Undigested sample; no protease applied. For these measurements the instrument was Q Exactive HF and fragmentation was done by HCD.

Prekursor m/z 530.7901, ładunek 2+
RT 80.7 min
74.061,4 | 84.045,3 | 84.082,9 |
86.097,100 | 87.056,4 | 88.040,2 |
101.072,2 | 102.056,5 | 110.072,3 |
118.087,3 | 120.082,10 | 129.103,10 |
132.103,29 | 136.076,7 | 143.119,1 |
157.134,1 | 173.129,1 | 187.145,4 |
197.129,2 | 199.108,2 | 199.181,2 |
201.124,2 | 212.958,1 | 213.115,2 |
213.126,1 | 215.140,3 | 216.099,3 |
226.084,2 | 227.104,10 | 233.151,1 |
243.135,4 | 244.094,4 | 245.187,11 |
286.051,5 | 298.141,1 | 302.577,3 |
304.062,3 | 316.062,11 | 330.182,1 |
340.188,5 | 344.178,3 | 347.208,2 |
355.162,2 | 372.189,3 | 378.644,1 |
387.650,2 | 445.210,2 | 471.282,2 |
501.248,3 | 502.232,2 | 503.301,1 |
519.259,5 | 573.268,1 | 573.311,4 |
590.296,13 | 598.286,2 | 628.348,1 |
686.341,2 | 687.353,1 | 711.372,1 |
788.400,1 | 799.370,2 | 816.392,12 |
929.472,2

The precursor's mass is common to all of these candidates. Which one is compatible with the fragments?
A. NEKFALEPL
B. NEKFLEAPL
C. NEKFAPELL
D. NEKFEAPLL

It's C: NEKFAPELL. Matched b and y ions by option: 7 for A, 5 for B, 11 for C and 7 for D.

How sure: 99%
Explained peaks: {"84.045": "Imm-E-H2O", "84.082": "Imm-K-NH3", "86.097": "Imm-L/I", "87.056": "a1", "102.056": "Imm-E", "120.082": "Imm-F", "132.103": "y1", "199.108": "internal PE-CO", "215.140": "internal EL-CO", "216.099": "a2", "226.084": "b2-H2O", "227.104": "internal PE", "243.135": "internal EL", "244.094": "b2", "245.187": "y2", "298.141": "internal APE", "340.188": "internal PEL", "344.178": "b6++", "347.208": "internal KFA", "355.162": "b3-NH3", "372.189": "b3", "445.210": "internal FAPE", "471.282": "y4", "501.248": "b4-H2O", "502.232": "b4-NH3", "519.259": "b4", "573.268": "b5-NH3", "590.296": "b5", "687.353": "b6", "788.400": "a7", "799.370": "b7-NH3", "816.392": "b7", "929.472": "b8"}